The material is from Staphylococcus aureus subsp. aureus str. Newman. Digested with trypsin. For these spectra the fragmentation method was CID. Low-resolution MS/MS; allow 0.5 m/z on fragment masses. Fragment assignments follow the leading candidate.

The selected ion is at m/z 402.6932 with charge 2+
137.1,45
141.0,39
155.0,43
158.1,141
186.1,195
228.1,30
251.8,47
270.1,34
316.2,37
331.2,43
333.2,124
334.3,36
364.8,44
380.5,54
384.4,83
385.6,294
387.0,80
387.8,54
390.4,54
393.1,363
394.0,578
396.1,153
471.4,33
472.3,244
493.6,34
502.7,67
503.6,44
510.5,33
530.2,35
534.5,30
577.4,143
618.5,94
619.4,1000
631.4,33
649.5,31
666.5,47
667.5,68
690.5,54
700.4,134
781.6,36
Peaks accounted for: 619.4 [y5]; 394.0 [prec-H2O^2]; 472.3 [y4]; 186.1 [b2]; 158.1 [a2]; 333.2 [b3]; 690.5 [y6]; 316.2 [b3-NH3]; 270.1 [y2]
Best hit: NAFAMDK[Label:13C(6)15N(2)]
Match confidence: very strong, 99%
Modifications: a heavy SILAC label on K7; Elemental formula: C28[13C]6H53N7[15N]2O11S; Theoretical neutral mass: 803.3727 Da; Precursor error: -1.1 ppm; Source protein: Elastin-binding protein EbpS (ebpS, A6QH29); Organism: Staphylococcus aureus; Measured neutral mass: 803.372 Da